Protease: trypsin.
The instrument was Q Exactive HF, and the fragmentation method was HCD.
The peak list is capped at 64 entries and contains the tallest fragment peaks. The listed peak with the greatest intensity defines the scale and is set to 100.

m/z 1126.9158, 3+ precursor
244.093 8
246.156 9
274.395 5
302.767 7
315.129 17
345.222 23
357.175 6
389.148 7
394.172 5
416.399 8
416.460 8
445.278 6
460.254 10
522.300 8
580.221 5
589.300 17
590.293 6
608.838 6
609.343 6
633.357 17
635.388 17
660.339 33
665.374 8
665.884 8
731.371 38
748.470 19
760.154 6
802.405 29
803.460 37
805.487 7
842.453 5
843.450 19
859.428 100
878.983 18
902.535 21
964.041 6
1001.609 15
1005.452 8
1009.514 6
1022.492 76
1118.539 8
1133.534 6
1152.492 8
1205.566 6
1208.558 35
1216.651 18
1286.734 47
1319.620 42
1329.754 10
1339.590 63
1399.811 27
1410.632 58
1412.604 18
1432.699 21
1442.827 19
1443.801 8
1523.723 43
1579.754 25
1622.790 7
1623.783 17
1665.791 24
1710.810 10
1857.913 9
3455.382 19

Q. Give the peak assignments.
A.
244.093  internal-NE
246.156  y2
315.129  internal-NEA
345.222  y3
357.175  internal-INE
389.148  internal-AME(+57.02)
460.254  y4
522.300  b5
589.300  y5
608.838  b13 2+
609.343  b13 2+ M+1
635.388  b6
660.339  y6
665.374  b14 2+
731.371  y7
748.470  b7
802.405  y8
805.487  b8
843.450  b17 2+
859.428  y9
878.983  b18 2+
902.535  b9
1005.452  y10-NH3
1022.492  y10
1208.558  y11
1216.651  b13
1329.754  b14
1339.590  y12
1410.632  y13
1442.827  b15
1523.723  y14
1622.790  y15

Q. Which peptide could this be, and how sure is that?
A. {"ILGTHIIGPGAGELINEAVLAME(+57.02)YGAAAEDVAR": "probable"}

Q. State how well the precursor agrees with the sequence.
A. Error -1.0 ppm vs. calculated m/z 1126.9169.

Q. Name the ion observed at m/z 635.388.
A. The peak at m/z 635.388 is assigned to b6, which represents the first 6 residues (ILGTHI), charge 1+.